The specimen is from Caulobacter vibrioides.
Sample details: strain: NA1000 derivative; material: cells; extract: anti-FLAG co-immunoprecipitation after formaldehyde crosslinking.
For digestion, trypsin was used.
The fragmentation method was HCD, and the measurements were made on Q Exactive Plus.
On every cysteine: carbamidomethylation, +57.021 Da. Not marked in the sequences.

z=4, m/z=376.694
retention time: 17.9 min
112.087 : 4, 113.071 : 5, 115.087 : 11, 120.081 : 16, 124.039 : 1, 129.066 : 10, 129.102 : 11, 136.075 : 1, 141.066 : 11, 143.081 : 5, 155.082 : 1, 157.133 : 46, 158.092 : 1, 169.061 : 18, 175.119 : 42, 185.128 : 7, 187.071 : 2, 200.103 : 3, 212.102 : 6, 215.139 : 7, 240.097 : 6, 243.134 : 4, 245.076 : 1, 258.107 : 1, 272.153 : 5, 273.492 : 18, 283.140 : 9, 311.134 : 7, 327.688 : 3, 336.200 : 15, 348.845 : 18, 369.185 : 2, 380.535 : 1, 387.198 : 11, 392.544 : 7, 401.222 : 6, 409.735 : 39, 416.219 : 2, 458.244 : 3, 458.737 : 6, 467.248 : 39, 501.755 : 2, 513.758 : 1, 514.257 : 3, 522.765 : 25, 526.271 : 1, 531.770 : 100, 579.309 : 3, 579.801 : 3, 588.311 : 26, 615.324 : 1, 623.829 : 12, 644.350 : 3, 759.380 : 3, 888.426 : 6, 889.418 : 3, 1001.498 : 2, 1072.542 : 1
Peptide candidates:
1. EGAAIEDFKRPDR	high, 99%
Molecular formula: C64H102N20O22; Theoretical neutral mass: 1502.7478 Da; Backbone bonds with an ion: 10 of 12; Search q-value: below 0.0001; Measured neutral mass: 1502.747 Da; Stretches of unproven order: E1-G2, P11-D12
Annotated peaks: 531.770 y8++; 157.133 internal-AI-CO; 175.119 y1; 409.735 y6++; 467.248 y7++; 588.311 y9++; 522.765 y8-H2O++; 273.492 y6+++; 169.061 b2-H2O; 120.081 imm. F; 336.200 y5++; 623.829 y10++; 387.198 y3; 115.087 internal-AA-CO; 129.066 internal-GA; 185.128 internal-AI; 392.544 y9+++; 215.139 internal-IE-CO; 311.134 b4-H2O; 458.737 y7-NH3++; 401.222 y6-NH3++; 240.097 b3-H2O; 143.081 internal-AA; 272.153 y4++; 112.087 imm. R-NH3; 243.134 internal-IE; 579.309 y9-H2O++; 200.103 internal-GAA; 458.244 y7-H2O++; 327.688 y5-NH3++; 579.801 y9-NH3++; 187.071 b2; 369.185 y3-H2O; 416.219 y10+++; 526.271 y4-NH3; 158.092 y1-NH3; 258.107 b3; 245.076 internal-ED